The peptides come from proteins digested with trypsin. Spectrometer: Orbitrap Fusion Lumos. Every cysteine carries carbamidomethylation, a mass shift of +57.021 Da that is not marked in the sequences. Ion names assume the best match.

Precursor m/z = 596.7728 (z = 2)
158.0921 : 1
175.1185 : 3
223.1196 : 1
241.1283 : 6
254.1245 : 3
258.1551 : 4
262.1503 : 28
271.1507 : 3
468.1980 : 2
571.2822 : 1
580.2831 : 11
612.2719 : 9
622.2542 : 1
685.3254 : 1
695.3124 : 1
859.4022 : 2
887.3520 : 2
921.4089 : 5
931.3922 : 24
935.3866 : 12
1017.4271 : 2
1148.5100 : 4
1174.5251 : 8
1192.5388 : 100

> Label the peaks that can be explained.
ion	m/z
y1	175.12
y2	262.15
y5	622.25
y8	935.39
y8(2+)	468.20
b2	258.16
b5	571.28
b6	685.33
b8	931.39
y1-NH3	158.09
b2-NH3	241.13
p	1192.54

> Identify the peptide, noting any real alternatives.
1) TRPSENMDSR - secure, 99%